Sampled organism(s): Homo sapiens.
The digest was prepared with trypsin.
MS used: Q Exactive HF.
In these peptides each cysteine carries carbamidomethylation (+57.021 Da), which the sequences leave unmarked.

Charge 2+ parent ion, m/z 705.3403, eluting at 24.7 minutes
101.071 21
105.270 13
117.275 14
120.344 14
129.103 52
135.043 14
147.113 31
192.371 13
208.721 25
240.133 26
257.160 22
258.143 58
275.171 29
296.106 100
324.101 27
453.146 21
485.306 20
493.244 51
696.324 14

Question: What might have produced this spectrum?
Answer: CYEEKQSPLQK
Posterior probability: 0.99

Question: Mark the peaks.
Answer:
- 101.07: Q immonium
- 129.10: y1-H2O
- 147.11: y1
- 257.16: y2-H2O
- 258.14: y2-NH3
- 275.17: y2
- 296.11: a2
- 324.10: b2
- 453.15: b3
- 485.31: y4

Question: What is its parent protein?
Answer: COMM domain-containing protein 4 (COMMD4, Q9H0A8), residues 109 to 119.

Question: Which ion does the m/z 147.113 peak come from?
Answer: The peak at m/z 147.113 belongs to y1, i.e. the last residue (K), charge 1+.

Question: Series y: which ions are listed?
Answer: y1, y2 and y4.